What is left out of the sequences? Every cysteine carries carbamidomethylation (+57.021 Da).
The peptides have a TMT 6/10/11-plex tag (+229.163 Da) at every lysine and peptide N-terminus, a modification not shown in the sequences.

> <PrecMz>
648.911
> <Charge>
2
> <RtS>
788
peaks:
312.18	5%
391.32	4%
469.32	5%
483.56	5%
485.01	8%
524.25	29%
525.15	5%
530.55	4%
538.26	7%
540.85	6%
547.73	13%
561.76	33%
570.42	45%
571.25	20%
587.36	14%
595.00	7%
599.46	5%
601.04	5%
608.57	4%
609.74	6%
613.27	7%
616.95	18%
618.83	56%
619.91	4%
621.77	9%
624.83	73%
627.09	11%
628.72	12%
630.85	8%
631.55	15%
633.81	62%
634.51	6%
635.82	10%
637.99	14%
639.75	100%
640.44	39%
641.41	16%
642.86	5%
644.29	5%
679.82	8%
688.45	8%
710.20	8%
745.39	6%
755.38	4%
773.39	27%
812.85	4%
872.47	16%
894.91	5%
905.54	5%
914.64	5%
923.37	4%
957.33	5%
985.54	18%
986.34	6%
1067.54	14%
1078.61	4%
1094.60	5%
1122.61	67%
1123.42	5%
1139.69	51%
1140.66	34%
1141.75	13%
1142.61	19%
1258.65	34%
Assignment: KGEVIHR (good, 95%)
Modified residues: only the fixed ones
Theoretical neutral mass: 1295.8079 Da
Backbone bonds with an ion: 6 of 6
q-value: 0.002
From protein: Gem-associated protein 5 (GEMIN5, Q8TEQ6)
Residues: 184-190
Protein's organism: Homo sapiens
Observed mass: 1295.807 Da
Residues whose order the peaks leave open: none
Fragment assignments: 312.18 is y2, 524.25 is y4, 525.15 is y4 iso1, 561.76 is b6++, 587.36 is b1, 639.75 is prec-H2O++, 644.29 is b2, 745.39 is a3, 755.38 is b3-H2O, 773.39 is b3, 872.47 is b4, 985.54 is b5, 1094.60 is a6, 1122.61 is b6, 1123.42 is b6 iso1

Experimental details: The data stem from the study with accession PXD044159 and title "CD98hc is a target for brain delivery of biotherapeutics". In terms of species, the sample is from Homo sapiens. Digestion enzyme: trypsin. Tandem mass spectra were obtained on Orbitrap Fusion by means of CID fragmentation. Fragment tolerance: 0.5 m/z.